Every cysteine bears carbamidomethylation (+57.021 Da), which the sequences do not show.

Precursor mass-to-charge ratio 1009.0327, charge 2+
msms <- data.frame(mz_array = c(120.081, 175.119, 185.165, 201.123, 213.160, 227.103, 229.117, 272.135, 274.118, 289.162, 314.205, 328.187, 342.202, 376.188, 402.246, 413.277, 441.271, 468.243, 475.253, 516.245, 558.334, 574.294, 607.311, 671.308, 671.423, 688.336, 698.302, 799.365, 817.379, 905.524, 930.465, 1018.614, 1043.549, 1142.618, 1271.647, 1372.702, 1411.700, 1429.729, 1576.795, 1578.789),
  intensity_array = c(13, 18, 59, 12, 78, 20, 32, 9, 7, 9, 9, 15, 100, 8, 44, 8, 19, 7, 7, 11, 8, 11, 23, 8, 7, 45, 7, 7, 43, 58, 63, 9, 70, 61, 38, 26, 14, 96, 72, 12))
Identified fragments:
  342.202 b3
  1429.729 y13
  213.160 b2
  1576.795 y14
  1043.549 y9
  930.465 y8
  1142.618 y10
  185.165 a2
  688.336 y6
  402.246 y3
  817.379 y7
  229.117 int VE
  1372.702 y12
  441.271 b4
  175.119 y1
  328.187 int VEV
  120.081 immonium F
  201.123 int VE-CO
  574.294 y5
  272.135 y2-NH3
  314.205 a3
  289.162 y2
  671.308 y6-NH3
  413.277 a4
  376.188 int EVF
  475.253 int VEVF
  799.365 y7-H2O
Top hit: IVEVFGTEVLLENGDINR
Confidence in the match: 99%
Lower-ranked matches: none close
Error: -1.0 ppm | Explained intensity: 81% | Bond coverage: 14 of 17 | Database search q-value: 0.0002 | Order taken from the database: I1-V2, T7-E8, G14-D15

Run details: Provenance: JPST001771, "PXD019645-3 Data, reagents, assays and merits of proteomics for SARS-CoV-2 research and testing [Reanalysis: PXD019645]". Conditions of this sample: material: cells. The protease used was trypsin. Instrument used: Orbitrap Fusion Lumos.